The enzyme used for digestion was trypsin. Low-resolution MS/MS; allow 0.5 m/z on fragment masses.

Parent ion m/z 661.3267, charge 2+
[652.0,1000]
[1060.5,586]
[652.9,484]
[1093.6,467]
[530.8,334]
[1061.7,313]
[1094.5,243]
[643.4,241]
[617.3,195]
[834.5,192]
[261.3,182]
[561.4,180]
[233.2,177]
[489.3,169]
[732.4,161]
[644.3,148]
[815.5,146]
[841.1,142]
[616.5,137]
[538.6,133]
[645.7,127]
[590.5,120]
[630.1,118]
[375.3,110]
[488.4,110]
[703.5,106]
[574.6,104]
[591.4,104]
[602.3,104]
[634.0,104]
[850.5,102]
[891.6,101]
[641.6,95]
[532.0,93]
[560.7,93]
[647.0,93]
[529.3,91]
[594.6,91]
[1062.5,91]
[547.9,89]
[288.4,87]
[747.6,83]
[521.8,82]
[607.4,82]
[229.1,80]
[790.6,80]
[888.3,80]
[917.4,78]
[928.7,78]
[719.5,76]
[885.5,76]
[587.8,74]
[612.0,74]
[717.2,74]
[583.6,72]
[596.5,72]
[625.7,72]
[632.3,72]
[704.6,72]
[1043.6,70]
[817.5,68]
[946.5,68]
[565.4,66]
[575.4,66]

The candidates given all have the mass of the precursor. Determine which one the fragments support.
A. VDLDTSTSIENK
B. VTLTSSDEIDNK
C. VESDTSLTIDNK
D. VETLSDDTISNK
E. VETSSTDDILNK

C

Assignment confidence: 0.99
Identified fragments:
229.1  b2
261.3  y2
288.4  a3
489.3  y4
590.5  y5
612.0  y11++
652.0  parent-H2O++
703.5  y6
732.4  b7
790.6  y7
815.5  b8-H2O
891.6  y8
928.7  b9-H2O
946.5  b9
1043.6  b10-H2O
1093.6  y10
1094.5  y10 iso1